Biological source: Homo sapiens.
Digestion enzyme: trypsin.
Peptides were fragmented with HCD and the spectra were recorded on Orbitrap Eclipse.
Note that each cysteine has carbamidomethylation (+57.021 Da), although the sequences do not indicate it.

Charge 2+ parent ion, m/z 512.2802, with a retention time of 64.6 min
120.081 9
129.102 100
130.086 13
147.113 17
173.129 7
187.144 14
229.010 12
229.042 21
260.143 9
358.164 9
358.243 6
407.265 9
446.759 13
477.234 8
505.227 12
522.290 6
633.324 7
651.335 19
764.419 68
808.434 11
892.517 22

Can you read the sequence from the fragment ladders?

The precursor's neutral mass is 1022.546 Da, given m/z 512.2802 and charge 2+.

y ions read from the C-terminal end; the starting point is water plus a proton (19.018):
y1 147.113: +128.095 = K
y3 407.265: +260.152 = tentatively F + L/I, order unknown
y4 522.290: +115.025 = D
y5 651.335: +129.045 = E
y6 764.419: +113.084 = L/I
y7 892.517: +128.098 = K
What remains between the final y ion and the whole peptide (MH+)? 131.04 = M

These steps get as far as MKLED[gap 260.152]K, leaving the gaps open. Mass does not tell L from I, so L stands for either.

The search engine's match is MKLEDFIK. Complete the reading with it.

260.152 = FI (calculated 260.152)
Whole peptide: calculated 1022.547 Da, measured 1022.546.

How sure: 0.99
Labelled peaks:
imm F: 120.081
y1-H2O: 129.102
y1-NH3: 130.086
y1: 147.113
b2: 260.143
int LED: 358.164
y3: 407.265
y7^2+: 446.759
int LEDF: 505.227
y4: 522.290
y5-H2O: 633.324
y5: 651.335
y6: 764.419
y7: 892.517